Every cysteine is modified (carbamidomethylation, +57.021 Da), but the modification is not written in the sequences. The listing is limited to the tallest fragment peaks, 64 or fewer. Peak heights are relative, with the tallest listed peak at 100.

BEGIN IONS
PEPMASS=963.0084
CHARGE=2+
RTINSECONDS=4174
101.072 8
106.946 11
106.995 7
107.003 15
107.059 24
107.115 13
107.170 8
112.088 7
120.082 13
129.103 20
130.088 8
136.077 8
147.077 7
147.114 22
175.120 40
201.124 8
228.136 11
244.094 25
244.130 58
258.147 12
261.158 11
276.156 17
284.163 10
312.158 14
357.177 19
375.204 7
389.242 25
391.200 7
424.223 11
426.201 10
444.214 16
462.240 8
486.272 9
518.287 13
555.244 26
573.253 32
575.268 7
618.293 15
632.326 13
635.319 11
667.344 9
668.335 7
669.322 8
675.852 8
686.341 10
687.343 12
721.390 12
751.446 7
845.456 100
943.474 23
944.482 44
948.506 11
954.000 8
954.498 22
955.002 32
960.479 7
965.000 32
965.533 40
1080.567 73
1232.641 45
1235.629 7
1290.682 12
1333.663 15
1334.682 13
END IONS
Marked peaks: y1+ 175.120 | y3+ 391.200 | y5+ 635.319 | y7+ 845.456 | y8+ 960.479 | y11++ 675.852 | b3+ 375.204 | b4+ 462.240 | b8+ 965.533 | b9+ 1080.567 | b11+ 1290.682 | y5-NH3+ 618.293 | y10-H2O+ 1235.629 | y11-NH3+ 1333.663 | y11-NH3++ 667.344 | b8-NH3+ 948.506 | prec-H2O++ 954.000 | prec-NH3++ 954.498 | imm Q 101.072 | imm R-NH3 112.088 | imm F 120.082 | prec-NH3++ M+1 955.002
Suggested sequence: FVQSLPHRDPIPFSER (99%)
PTMs: none
Formula: C88H133N25O24
Calculated monoisotopic mass: 1923.9955 Da
Precursor error: +3.5 ppm
Share of listed intensity explained: 40%
From protein: Mitogen-activated protein kinase HOG1 (HOG1, Q92207)
Species: Candida albicans
Neutral mass: 1924.002 Da

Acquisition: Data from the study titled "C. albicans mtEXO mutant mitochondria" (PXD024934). The sample is from Candida albicans. Recorded for this sample: material: isolated mitochondria; extract: FASP trypsin digest. Enzyme: trypsin. How were the spectra acquired? On LTQ Orbitrap Elite, using HCD.